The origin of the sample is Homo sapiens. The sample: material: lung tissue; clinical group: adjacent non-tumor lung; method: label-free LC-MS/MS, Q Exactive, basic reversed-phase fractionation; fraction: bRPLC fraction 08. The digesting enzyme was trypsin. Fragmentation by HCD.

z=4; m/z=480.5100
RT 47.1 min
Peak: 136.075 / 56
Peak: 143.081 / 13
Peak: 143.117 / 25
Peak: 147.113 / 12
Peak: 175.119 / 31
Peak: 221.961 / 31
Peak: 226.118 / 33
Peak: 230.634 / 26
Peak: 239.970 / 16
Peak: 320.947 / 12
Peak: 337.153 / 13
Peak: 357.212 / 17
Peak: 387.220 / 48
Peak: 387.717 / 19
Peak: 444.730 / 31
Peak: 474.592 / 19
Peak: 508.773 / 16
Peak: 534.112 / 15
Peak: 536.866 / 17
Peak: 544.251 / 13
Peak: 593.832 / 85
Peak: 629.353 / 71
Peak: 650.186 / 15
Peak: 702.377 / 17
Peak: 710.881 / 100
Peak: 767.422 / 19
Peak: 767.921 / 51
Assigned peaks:
immonium Y 136.075
b(1) 143.081
y(1) 175.119
y(3)++ 230.634
int. DKL 357.212
y(6)++ 387.220
y(7)++ 444.730
y(8)++ 508.773
y(10)++ 593.832
y(11)++ 629.353
y(12)-NH3++ 702.377
y(12)++ 710.881
y(13)++ 767.422
Candidate sequences:
  (carb)-VDKLYAGLKDLAEERR	0.90
Precursor mass error: -8.5 ppm
Explained intensity: 65%
Bond coverage: 10 of 15
Source protein: Spectrin beta chain, non-erythrocytic 1 (SPTBN1, Q01082)
Position in protein: 1676-1691
Organism: Homo sapiens
Observed mass: 1918.011 Da